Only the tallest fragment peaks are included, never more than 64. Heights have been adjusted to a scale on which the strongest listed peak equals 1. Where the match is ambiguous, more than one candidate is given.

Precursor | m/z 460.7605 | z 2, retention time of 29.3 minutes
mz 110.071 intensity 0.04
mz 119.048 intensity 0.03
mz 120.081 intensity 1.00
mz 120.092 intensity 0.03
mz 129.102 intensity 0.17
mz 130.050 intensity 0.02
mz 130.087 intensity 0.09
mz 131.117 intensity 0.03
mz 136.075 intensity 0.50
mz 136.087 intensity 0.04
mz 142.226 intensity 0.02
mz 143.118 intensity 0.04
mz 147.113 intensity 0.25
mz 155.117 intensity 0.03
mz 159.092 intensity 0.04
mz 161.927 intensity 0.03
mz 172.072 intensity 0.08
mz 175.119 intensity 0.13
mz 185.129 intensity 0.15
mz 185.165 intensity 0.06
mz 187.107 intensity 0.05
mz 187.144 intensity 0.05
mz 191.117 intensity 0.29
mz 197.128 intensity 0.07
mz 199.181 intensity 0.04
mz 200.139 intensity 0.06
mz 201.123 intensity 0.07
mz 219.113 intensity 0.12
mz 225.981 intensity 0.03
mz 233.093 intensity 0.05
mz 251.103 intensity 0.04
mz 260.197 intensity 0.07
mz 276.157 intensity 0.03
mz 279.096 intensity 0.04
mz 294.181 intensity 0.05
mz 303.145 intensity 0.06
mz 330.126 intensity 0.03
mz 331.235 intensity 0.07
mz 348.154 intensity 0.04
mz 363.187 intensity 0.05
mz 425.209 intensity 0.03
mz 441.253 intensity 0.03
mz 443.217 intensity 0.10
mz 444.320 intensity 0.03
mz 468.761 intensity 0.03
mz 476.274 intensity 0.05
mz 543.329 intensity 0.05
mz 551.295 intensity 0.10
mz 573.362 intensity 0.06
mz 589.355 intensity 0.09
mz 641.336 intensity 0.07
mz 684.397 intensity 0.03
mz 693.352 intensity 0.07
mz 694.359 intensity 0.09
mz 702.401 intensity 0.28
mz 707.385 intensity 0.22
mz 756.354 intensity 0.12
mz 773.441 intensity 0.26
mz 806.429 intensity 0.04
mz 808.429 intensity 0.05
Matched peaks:
147.11	y_1 +K
260.20	y_2 +L
331.24	y_3 +A
444.32	y_4 +I
573.36	y_5 +E
702.40	y_6 +E
773.44	y_7 +A
219.11	b_2 +FA
348.15	b_3 +E
129.10	y_1-H2O
130.09	y_1-NH3
684.40	y_6-H2O
191.12	a_2
185.13	internal-IA
443.22	internal-AEEI
120.08	imm(F)
Plausible peptides:
1) FAEEIALK | 99%
Calculated mass: 919.5015 Da
Precursor error: +5.4 ppm
Intensity explained: 51%
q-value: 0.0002
Precursor neutral mass: 919.506 Da
Order not fixed by the main ion series: none

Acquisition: Organism of origin: Scophthalmus maximus. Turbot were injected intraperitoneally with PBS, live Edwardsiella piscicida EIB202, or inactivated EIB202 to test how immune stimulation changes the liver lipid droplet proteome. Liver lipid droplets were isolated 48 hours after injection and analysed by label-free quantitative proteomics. The sample: material: liver lipid droplets; time: 48 hours post-injection; treatment: PBS injection (control). Protease: trypsin. Instrument: Q Exactive HF, HCD.